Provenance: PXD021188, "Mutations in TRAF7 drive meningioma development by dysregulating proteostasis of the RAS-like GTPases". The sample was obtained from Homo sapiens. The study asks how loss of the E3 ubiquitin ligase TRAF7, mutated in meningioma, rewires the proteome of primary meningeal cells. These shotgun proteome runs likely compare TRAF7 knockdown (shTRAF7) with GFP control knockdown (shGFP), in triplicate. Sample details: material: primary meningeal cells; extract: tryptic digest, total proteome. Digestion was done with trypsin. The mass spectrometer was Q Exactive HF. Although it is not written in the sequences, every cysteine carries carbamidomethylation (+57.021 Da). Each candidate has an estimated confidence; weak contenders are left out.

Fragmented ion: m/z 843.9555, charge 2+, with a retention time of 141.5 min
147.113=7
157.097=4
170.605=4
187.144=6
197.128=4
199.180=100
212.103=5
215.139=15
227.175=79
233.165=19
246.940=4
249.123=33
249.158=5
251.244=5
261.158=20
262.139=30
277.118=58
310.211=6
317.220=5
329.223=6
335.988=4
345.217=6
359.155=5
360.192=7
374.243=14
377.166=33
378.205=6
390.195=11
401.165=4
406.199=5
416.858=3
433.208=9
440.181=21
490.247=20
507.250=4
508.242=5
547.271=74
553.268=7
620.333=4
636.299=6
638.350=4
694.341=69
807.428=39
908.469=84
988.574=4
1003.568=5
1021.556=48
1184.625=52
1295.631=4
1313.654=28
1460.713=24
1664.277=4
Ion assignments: y1 +K 147.113, y2 +D 262.139, y3 +D 377.166, y4 +I 490.247, y5 +G 547.271, y6 +F 694.341, y7 +L 807.428, y8 +T 908.469, y9 +L 1021.556, y10 +Y 1184.625, y11 +E 1313.654, y12 +F 1460.713, b2 +LL 227.175, b3 +F 374.243, y3-H2O 359.155, y11-H2O 1295.631, a2 199.180, int LT-CO 187.144, int LT-H2O 197.128, int LT 215.139, int LF-CO 233.165, int FE-CO 249.123, int LF 261.158, int FE 277.118, int YLT-H2O 360.192, int YLT 378.205, int GIDD 401.165, int EYL 406.199, int FGID 433.208, int FEY 440.181, int LFEY 553.268
Best match: LLFEYLTLFGIDDK
How sure: almost certain
Mods: none | Elemental formula: C82H123N15O23 | Calculated monoisotopic mass: 1685.8916 Da | Mass error: +2.9 ppm | Bond coverage: 12 of 13 | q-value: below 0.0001 | Measured neutral mass: 1685.896 Da | Stretches of unproven order: none